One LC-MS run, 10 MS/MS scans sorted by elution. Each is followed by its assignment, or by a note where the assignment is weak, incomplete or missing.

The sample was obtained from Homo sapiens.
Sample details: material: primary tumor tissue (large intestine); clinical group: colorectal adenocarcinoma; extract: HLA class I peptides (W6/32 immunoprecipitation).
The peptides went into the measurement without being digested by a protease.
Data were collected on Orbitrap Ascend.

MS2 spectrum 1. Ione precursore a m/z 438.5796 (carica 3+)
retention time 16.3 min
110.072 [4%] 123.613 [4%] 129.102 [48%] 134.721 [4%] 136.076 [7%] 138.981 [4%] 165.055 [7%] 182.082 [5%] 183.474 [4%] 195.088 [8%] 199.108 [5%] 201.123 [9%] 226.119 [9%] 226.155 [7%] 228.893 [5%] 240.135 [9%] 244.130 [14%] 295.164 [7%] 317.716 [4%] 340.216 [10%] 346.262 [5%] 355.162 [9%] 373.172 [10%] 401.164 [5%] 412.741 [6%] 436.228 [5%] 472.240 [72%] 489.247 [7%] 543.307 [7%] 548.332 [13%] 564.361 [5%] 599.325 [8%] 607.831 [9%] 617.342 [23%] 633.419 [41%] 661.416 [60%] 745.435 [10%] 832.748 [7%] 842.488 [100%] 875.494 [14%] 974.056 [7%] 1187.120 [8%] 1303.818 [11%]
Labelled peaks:
m/z 182.082: y(1)
m/z 295.164: y(2)
m/z 489.247: y(4)
m/z 617.342: y(5)
m/z 745.435: y(6)
m/z 842.488: y(7)
m/z 543.307: y(9)++
m/z 607.831: y(10)++
m/z 472.240: b(4)
m/z 201.123: a(2)
m/z 195.088: int. GH
m/z 226.155: int. PK
m/z 244.130: int. KD
m/z 355.162: int. EKD-H2O
m/z 373.172: int. EKD
m/z 548.332: int. PKKGH
m/z 661.416: int. PKKGHI
m/z 110.072: imm H
m/z 136.076: imm Y
Possible peptides: {"VEKDPKKGHIY": "confident, 99%"}

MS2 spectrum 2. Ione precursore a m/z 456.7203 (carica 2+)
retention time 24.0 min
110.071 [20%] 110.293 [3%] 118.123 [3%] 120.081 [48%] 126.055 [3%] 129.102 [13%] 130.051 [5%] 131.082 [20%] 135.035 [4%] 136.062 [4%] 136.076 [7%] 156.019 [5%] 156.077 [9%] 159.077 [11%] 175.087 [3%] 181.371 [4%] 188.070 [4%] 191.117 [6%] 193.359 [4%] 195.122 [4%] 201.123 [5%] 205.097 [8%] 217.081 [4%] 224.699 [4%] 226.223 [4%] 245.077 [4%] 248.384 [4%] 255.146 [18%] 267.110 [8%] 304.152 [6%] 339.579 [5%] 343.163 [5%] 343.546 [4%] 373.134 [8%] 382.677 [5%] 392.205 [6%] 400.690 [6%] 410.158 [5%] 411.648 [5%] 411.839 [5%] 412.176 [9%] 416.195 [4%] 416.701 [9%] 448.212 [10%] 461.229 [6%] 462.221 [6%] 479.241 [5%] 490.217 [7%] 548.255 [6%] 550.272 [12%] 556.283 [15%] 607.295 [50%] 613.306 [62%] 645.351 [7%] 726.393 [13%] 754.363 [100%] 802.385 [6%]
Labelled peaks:
m/z 255.146: y(2)
m/z 392.205: y(3)
m/z 479.241: y(4)
m/z 550.272: y(5)
m/z 607.295: y(6)
m/z 304.152: y(6)++
m/z 754.363: y(7)
m/z 159.077: b(2)
m/z 461.229: y(4)-H2O
m/z 416.195: b(5)-H2O
m/z 131.082: a(2)
m/z 205.097: int. FG
m/z 110.071: imm H
m/z 120.081: imm F
Possible peptides: {"SAFGASHHV": "confident, 99%"}

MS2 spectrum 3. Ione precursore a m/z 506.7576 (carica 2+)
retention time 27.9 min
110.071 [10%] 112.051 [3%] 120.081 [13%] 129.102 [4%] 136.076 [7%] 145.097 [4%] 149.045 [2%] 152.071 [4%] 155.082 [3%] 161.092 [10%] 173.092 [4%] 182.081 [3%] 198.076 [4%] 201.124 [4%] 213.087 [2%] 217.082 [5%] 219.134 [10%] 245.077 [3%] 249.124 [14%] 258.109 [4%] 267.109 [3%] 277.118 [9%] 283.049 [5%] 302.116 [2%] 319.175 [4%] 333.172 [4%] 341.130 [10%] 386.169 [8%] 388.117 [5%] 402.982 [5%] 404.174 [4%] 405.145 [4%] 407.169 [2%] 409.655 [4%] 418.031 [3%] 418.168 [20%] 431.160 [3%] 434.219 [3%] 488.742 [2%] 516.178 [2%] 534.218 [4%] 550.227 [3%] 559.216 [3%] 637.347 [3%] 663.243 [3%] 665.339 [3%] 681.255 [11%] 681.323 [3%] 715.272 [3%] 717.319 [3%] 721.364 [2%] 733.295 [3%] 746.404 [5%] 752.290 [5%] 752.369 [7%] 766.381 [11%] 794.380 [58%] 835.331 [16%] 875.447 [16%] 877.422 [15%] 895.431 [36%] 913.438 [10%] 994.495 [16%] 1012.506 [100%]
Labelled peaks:
m/z 219.134: y(2)
m/z 746.404: y(6)
m/z 875.447: y(7)
m/z 267.109: b(2)
m/z 665.339: b(5)
m/z 333.172: b(5)++
m/z 794.380: b(6)
m/z 895.431: b(7)
m/z 201.124: y(2)-H2O
m/z 877.422: b(7)-H2O
m/z 766.381: a(6)
m/z 1012.506: parent
m/z 110.071: imm H
Possible peptides: {"HERELETV": "confident, 98%"}

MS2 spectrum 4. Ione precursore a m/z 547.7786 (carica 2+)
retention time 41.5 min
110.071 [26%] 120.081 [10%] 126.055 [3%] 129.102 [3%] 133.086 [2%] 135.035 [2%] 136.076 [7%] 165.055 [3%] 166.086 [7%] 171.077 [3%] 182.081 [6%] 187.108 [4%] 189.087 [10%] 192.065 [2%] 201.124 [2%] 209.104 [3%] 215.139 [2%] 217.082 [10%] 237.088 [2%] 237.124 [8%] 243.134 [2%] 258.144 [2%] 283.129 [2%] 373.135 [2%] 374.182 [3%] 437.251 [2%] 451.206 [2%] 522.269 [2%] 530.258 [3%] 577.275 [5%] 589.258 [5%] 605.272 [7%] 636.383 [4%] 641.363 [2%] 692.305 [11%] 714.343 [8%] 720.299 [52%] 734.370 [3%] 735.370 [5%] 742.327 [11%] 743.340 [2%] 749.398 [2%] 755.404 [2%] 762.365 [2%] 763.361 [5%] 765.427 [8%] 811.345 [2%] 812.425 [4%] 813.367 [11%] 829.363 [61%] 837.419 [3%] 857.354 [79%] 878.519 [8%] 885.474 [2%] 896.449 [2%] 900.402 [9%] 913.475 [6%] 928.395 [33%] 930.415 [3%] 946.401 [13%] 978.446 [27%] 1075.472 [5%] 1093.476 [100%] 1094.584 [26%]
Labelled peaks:
m/z 182.081: y(1)
m/z 283.129: y(2)
m/z 243.134: b(2)
m/z 641.363: b(5)
m/z 755.404: b(6)
m/z 812.425: b(7)
m/z 913.475: b(8)
m/z 896.449: b(8)-NH3
m/z 215.139: a(2)
m/z 885.474: a(8)
m/z 136.076: imm Y
Possible peptides: {"IERELNGTY": "probable, 90%"}
Likely also present: DTRESMHAF, charge 2, m/z 547.24; its peaks: y(1) 166.086, b(2) 217.082, y(2) 237.124, y(3) 374.182, b(5) 589.258, b(6) 720.299, b(7) 857.354, b(8) 928.395, y(8) 978.446

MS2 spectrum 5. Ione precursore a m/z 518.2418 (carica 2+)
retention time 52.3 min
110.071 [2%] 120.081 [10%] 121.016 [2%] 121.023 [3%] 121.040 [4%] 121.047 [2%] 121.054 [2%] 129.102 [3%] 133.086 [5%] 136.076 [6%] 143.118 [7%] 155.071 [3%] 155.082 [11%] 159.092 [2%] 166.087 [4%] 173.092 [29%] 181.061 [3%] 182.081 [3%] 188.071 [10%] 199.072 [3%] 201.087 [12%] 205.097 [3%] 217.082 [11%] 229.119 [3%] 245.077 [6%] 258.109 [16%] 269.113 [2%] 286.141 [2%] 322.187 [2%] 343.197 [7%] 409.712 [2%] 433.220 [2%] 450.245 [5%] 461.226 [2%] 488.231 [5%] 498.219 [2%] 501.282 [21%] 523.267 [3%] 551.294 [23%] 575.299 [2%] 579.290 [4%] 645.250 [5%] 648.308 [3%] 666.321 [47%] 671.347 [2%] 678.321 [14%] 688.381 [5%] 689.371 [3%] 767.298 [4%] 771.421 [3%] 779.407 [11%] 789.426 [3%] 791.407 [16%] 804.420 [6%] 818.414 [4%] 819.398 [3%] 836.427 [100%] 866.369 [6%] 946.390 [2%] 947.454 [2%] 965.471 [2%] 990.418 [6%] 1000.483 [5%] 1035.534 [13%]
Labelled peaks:
m/z 166.087: y(1)
m/z 678.321: y(6)
m/z 791.407: y(7)
m/z 245.077: b(2)
m/z 217.082: a(2)
m/z 120.081: imm F
Possible peptides: {"DEIDRPGSF": "probable, 90%"}
Likely also present: AEGLDTQRF, charge 2, m/z 518.76; its peaks: b(2) 201.087, b(3) 258.109, y(2) 322.187, y(3) 450.245, y(4) 551.294, y(5) 666.321, y(6) 779.407, y(7) 836.427, y(8) 965.471

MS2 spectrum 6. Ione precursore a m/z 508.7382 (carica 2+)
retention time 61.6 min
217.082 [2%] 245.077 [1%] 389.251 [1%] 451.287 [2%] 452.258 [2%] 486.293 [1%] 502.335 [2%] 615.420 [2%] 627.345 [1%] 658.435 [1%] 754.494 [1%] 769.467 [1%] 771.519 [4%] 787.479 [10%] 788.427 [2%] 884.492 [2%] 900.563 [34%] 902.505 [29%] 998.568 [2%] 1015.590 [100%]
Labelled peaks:
m/z 245.077: b(2)
m/z 217.082: a(2)
Possible peptides: {"DERYALSY": "possible, 60%"}
Likely also present: DERLITRL, charge 2, m/z 508.30; its peaks: y(3) 389.251, y(4) 502.335, y(5) 615.420, b(5) 627.345, y(6) 771.519, b(7) 884.492, y(7) 900.563

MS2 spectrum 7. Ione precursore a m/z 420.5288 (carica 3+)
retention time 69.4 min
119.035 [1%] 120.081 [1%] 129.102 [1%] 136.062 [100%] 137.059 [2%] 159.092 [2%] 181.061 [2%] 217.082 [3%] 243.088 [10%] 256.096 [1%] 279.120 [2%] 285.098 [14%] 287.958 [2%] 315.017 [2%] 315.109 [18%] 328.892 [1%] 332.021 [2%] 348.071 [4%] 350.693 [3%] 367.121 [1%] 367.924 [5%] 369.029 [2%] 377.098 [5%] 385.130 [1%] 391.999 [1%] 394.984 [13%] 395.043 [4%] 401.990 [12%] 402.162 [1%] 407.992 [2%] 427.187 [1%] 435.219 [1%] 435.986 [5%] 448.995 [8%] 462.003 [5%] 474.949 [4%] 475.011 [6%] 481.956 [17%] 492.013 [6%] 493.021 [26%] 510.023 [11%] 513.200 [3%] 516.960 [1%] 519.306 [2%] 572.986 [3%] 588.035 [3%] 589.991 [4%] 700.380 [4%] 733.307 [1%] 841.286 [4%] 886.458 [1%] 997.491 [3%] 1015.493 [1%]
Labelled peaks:
m/z 700.380: y(5)
m/z 350.693: y(5)++
m/z 886.458: y(6)
m/z 1015.493: y(7)
m/z 435.219: y(6)-NH3++
m/z 997.491: y(7)-H2O
m/z 217.082: a(2)
m/z 120.081: imm F
m/z 159.092: imm W
Possible peptides: {"DEEWFRSKY": "probable, 90%"}

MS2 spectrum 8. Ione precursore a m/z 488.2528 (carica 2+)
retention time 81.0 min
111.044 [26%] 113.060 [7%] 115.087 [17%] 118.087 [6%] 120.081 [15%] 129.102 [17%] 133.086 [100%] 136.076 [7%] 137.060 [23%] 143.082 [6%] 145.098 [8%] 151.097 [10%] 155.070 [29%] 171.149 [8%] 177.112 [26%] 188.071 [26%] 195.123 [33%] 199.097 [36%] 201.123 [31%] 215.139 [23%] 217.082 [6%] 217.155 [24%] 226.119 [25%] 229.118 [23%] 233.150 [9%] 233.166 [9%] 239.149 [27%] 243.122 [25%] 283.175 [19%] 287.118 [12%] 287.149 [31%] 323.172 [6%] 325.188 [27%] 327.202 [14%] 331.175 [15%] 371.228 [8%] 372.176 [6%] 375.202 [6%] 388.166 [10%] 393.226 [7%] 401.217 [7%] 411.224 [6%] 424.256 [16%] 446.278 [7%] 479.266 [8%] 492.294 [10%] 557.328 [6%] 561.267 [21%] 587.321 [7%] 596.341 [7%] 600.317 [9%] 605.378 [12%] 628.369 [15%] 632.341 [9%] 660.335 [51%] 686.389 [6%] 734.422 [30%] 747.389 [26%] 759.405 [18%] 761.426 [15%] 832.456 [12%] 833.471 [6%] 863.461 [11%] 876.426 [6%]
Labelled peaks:
m/z 287.118: y(2)
m/z 388.166: y(3)
m/z 600.317: y(5)
m/z 747.389: y(6)
m/z 876.426: y(7)
m/z 229.118: b(2)
m/z 201.123: a(2)
m/z 120.081: imm F
Possible peptides: {"VEFIVTHM": "probable, 90%"}

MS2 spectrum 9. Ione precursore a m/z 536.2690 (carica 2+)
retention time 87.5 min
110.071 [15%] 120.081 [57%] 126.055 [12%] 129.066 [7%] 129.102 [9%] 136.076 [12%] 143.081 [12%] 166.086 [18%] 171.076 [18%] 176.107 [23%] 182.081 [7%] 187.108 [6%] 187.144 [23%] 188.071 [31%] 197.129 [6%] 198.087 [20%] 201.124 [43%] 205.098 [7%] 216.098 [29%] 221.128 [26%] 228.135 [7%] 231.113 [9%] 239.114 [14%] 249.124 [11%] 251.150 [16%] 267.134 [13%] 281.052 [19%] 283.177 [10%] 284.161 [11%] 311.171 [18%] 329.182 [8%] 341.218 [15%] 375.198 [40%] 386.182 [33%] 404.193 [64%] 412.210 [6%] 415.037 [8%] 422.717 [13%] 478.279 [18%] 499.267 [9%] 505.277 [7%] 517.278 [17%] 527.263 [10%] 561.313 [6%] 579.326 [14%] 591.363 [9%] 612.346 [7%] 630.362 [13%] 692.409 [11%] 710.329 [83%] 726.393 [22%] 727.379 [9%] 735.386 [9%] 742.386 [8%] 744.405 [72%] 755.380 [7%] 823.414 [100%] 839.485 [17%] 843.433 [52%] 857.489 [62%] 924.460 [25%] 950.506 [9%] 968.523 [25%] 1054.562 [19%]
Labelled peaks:
m/z 166.086: y(1)
m/z 710.329: y(6)
m/z 823.414: y(7)
m/z 412.210: y(7)++
m/z 924.460: y(8)
m/z 249.124: b(2)
m/z 231.113: b(2)-H2O
m/z 221.128: a(2)
m/z 527.263: parent-H2O++
m/z 120.081: imm F
Possible peptides: {"FTIGMREAF": "confident, 99%"}

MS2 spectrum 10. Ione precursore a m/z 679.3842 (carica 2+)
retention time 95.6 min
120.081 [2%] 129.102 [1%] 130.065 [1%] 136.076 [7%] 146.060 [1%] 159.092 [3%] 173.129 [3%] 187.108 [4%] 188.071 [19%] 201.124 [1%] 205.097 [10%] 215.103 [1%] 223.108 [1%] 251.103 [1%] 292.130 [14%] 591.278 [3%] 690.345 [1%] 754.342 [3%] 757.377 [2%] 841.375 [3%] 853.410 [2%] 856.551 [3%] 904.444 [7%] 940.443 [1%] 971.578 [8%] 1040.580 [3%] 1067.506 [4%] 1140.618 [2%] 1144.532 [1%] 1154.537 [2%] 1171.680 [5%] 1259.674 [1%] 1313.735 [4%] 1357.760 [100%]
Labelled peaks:
m/z 205.097: y(1)
m/z 856.551: y(6)
m/z 971.578: y(7)
m/z 201.124: b(2)
m/z 1040.580: b(9)
m/z 1140.618: y(9)-NH3
m/z 173.129: a(2)
m/z 1357.760: parent
m/z 159.092: imm W
Possible peptides: {"TVADDRLLRIW": "probable, 90%"}
Likely also present: DVVKEDAFYSW, charge 2, m/z 679.82; its peaks: b(2) 215.103, y(2) 292.130, b(7) 757.377, b(8) 904.444, b(9) 1067.506, y(9) 1144.532, b(10) 1154.537